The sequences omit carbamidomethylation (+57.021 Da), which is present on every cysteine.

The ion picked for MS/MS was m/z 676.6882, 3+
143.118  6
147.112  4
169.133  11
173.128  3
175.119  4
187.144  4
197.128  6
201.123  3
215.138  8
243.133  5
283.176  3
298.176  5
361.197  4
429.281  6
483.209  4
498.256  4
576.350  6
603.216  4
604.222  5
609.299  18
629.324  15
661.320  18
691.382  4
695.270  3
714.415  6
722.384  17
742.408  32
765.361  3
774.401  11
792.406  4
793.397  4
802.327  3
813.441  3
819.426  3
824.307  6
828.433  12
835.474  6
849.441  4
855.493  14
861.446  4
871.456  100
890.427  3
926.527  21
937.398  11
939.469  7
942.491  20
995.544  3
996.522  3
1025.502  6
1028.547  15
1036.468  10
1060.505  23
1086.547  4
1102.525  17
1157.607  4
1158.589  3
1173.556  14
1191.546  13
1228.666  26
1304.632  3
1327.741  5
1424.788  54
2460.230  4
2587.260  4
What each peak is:
175.119 → y1 +R
361.197 → y2 +W
498.256 → y3 +H
661.320 → y4 +Y
774.401 → y5 +L
871.456 → y6 +P
942.491 → y7 +A
1102.525 → y8 +C
1173.556 → y9 +A
629.324 → b5
742.408 → b6 +I
855.493 → b7 +L
926.527 → b8 +A
1157.607 → b10 +CA
714.415 → a6
143.118 → immonium K(ac)
Sequence: SKQDK[Acetyl]ILACAPLYHWR
Confidence in the match: 0.55
Other possibilities: [Acetyl]-SKQDKILACAPLYHWR 0.20; SK[Acetyl]QDKILACAPLYHWR 0.10
Protein match: Integrin alpha-V (ITGAV, P06756); Location: 130-145; Taxon: Homo sapiens

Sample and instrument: The sample was taken from Homo sapiens. Observational proteomic study comparing podocyte proteins in laser-microdissected glomeruli from kidney biopsies of adults with minimal change disease and primary focal segmental glomerulosclerosis against membranous nephropathy (proteinuric control) and time-zero kidney transplant biopsies (nonproteinuric control). Each case was processed and analysed separately by label-free LC-MS/MS. The sample was digested using trypsin. Instrument used: Q Exactive.